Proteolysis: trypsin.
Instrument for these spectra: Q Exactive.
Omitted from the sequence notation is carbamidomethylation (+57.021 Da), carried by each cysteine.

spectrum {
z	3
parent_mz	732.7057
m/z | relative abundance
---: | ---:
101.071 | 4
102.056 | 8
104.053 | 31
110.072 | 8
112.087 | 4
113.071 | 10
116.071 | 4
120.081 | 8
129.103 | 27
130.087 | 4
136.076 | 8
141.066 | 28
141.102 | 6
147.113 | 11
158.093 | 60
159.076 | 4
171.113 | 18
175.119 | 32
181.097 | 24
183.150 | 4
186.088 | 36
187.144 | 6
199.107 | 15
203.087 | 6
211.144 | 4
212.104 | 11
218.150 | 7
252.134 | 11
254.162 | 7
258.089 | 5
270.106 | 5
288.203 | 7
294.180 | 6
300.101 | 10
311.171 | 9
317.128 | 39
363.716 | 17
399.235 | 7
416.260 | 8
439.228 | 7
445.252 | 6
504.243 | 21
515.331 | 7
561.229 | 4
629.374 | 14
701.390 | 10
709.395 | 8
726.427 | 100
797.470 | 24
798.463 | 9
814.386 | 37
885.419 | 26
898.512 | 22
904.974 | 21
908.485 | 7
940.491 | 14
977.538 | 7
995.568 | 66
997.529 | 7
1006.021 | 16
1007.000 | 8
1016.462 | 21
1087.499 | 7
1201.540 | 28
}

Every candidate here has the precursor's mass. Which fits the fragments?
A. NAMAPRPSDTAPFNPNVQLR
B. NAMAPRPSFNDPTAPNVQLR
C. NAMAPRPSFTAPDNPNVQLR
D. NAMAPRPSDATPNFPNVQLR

B, NAMAPRPSFNDPTAPNVQLR.

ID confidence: very high
Ion assignments: 175.119 [y1 +R] | 288.203 [y2 +L] | 416.260 [y3 +Q] | 515.331 [y4 +V] | 629.374 [y5 +N] | 726.427 [y6 +P] | 363.716 [y6++] | 797.470 [y7 +A] | 399.235 [y7++] | 898.512 [y8 +T] | 995.568 [y9 +P] | 904.974 [y16++] | 940.491 [y17++ +A] | 1006.021 [y18++ +M] | 186.088 [b2 +NA] | 317.128 [b3 +M] | 1201.540 [b11] | 709.395 [y6-NH3] | 300.101 [b3-NH3] | 158.093 [a2] | 171.113 [internal-PT-CO] | 181.097 [internal-PT-H2O] | 199.107 [internal-PT] | 203.087 [internal-AM] | 212.104 [internal-PN] | 254.162 [internal-PR] | 311.171 [internal-PNV] | 439.228 [internal-PNVQ] | 561.229 [internal-PSFND] | 101.071 [imm(Q)] | 104.053 [imm(M)] | 112.087 [imm(R-NH3)] | 120.081 [imm(F)]